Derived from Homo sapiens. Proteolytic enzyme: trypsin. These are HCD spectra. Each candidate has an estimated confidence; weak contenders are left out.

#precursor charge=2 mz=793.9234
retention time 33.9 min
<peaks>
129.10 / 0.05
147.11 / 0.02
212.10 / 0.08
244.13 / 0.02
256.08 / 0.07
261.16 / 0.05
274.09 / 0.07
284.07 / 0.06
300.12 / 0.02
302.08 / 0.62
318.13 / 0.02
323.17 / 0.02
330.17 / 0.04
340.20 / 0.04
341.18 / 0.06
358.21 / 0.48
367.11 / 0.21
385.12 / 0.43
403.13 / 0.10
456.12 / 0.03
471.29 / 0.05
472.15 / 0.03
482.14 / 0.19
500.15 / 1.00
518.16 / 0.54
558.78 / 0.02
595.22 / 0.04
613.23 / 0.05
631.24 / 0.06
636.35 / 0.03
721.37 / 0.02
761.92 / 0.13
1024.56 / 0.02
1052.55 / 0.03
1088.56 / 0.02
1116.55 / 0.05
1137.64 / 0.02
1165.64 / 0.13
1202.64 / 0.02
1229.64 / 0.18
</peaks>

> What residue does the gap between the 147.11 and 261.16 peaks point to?
Gap 114.05: asparagine (N), residue mass 114.04.

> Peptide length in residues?
13 residues in total.

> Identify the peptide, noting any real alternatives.
KQELHM[+15.9949]FSVIPNK
Confidence in the match: very strong, 99%
Other candidates: none found

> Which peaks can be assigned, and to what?
| m/z | ion |
|---|---|
| 129.10 | y(1)-H2O |
| 147.11 | y(1) |
| 244.13 | y(2)-NH3 |
| 261.16 | y(2) |
| 340.20 | y(3)-H2O |
| 341.18 | y(3)-NH3 |
| 358.21 | y(3) |
| 471.29 | y(4) |
| 558.78 | b(9)++ |
| 636.35 | b(5) |
| 721.37 | y(12)-NH3++ |
| 761.92 | precursor-CH4SO++ |
| 1024.56 | y(9)-CH4SO |
| 1052.55 | b(9)-CH4SO |
| 1088.56 | y(9) |
| 1116.55 | b(9) |
| 1137.64 | y(10)-CH4SO |
| 1165.64 | b(10)-CH4SO |
| 1229.64 | b(10) |